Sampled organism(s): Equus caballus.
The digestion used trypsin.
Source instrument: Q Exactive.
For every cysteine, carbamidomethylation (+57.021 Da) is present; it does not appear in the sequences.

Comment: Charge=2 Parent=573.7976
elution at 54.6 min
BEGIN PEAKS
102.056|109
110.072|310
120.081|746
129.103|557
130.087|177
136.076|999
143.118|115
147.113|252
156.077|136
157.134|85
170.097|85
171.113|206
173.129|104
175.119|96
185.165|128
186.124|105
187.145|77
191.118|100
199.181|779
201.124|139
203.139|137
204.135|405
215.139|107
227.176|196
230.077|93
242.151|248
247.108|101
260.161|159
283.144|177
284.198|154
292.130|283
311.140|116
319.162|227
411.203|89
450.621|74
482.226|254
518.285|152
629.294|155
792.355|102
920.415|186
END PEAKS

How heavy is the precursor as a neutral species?
With 1.00728 as the proton mass, (m/z − 1.00728) × 2 = 1145.581 Da.

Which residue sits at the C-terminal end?
K, lysine.

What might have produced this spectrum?
  LLGAYFYDGK [very strong]

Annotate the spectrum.
120.081 → Imm-F
129.103 → y1-H2O
130.087 → y1-NH3
136.076 → Imm-Y
143.118 → int. LG-CO
147.113 → y1
171.113 → int. LG
186.124 → y2-H2O
199.181 → a2
204.135 → y2
227.176 → b2
242.151 → int. LGA
283.144 → int. YF-CO
284.198 → b3
292.130 → int. GAY
311.140 → int. YF
319.162 → y3
482.226 → y4
629.294 → y5
792.355 → y6
920.415 → y8

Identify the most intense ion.
That's Imm-Y at m/z 136.076, in other words the immonium ion of tyrosine.

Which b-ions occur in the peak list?
b2 and b3.

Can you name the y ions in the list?
y1, y2, y3, y4, y5, y6 and y8.